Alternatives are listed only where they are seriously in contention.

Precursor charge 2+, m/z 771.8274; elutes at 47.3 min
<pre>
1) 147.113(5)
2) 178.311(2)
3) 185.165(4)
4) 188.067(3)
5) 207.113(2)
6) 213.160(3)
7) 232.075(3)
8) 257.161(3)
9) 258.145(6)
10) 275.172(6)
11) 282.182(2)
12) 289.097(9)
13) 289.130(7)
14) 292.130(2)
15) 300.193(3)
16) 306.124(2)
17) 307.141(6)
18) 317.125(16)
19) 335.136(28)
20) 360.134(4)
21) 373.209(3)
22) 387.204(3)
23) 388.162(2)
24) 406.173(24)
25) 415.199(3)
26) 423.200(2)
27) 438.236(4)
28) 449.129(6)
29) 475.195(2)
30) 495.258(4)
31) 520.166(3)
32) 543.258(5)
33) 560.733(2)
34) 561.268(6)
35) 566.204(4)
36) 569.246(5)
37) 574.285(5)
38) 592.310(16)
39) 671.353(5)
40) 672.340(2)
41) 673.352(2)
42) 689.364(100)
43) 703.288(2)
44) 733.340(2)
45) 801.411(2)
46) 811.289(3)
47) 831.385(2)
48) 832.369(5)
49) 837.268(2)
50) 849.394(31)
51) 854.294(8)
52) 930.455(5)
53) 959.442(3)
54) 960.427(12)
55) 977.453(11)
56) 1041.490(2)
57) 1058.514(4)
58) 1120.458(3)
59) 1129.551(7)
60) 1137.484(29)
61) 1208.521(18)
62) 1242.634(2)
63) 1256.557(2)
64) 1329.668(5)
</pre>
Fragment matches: 147.11 = y_1, 275.17 = y_2, 438.24 = y_3, 495.26 = y_4, 592.31 = y_5, 689.36 = y_6, 849.39 = y_7, 977.45 = y_8, 1137.48 = y_9, 569.25 = y_9^2, 1208.52 = y_10, 188.07 = b_2, 335.14 = b_3, 406.17 = b_4, 566.20 = b_5, 854.29 = b_7, 257.16 = y_2-H2O, 258.15 = y_2-NH3, 672.34 = y_6-NH3, 832.37 = y_7-NH3, 960.43 = y_8-NH3, 1120.46 = y_9-NH3, 560.73 = y_9-NH3^2, 317.13 = b_3-H2O, 388.16 = b_4-H2O, 837.27 = b_7-NH3, 307.14 = a_3, 232.08 = internal AC[Carbamidomethyl], 289.10 = internal C[Carbamidomethyl]Q, 292.13 = internal YQ, 360.13 = internal AC[Carbamidomethyl]Q, 415.20 = internal PPGY, 449.13 = internal C[Carbamidomethyl]QC[Carbamidomethyl], 520.17 = internal AC[Carbamidomethyl]QC[Carbamidomethyl], 543.26 = internal PPGYQ
Best hit: [Carbamyl]-GSFAC[Carbamidomethyl]QC[Carbamidomethyl]PPGYQK
Certainty: 0.85
Lower-ranked matches: none found
Modified residues: carbamylation on the N-terminus, carbamidomethylation on C5 and carbamidomethylation on C7 | Precursor error: +0.7 ppm | Explained intensity: 80% | Bond coverage: 11 of 12 | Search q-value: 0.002 | Protein: EGF-containing fibulin-like extracellular matrix protein 1 (EFEMP1, Q12805) | Location: 195-207 | Protein's organism: Homo sapiens | Order taken from the database: G1-S2

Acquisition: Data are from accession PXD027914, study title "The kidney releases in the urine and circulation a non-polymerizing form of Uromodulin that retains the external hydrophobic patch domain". The specimen is from Homo sapiens. Sample conditions: method: Orbitrap Fusion Lumos, trypsin digest, EThcD. Proteins were proteolysed with trypsin. Fragmentation used: HCD.